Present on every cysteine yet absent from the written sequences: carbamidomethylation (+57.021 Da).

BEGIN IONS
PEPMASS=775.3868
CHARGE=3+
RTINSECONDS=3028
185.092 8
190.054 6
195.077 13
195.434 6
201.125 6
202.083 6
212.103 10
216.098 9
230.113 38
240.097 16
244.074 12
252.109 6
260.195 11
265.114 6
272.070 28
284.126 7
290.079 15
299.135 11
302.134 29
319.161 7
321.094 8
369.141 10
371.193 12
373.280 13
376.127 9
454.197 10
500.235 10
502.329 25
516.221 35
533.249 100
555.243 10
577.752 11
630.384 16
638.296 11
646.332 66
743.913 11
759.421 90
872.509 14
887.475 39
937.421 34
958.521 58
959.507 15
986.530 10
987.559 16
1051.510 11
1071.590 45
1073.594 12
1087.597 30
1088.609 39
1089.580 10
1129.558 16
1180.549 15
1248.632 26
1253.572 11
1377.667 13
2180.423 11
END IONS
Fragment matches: y(4) = 533.249 | y(5) = 646.332 | y(6) = 759.421 | y(7) = 887.475 | y(8) = 958.521 | y(9) = 1071.590 | b(2) = 230.113 | b(10)++ = 577.752 | b(11) = 1253.572 | y(4)-NH3 = 516.221 | b(2)-H2O = 212.103 | TV internal = 201.125 | NT internal = 216.098 | NH internal = 252.109
Candidates:
* TQQCVANHNTVIAQILPCTR [90%]
PTMs: only the fixed ones
Formula: C96H162N32O31S2
Calculated monoisotopic mass: 2323.1525 Da
Matched intensity: 47%
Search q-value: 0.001
From protein: Cytoplasmic dynein 2 heavy chain 1 (LMXM_27_1750, E9AZ75)
Position in protein: 724-743
Observed mass: 2323.139 Da
Residues whose order the peaks leave open: T1-Q2, Q3-T10, P17-R20

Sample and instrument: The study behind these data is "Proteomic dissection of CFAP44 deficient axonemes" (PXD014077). organism=Leishmania mexicana MHOM/GT/2001/U1103. Recorded for this sample: strain: MHOM/GT/2001/U1103 Cas9 T7; material: flagellar skeletons (axonemes) of promastigotes; genotype: parental (Cas9 T7); extract: detergent- and salt-insoluble flagellar skeleton fraction. The digest was prepared with trypsin. The spectra come from Q Exactive, and fragmentation was by HCD.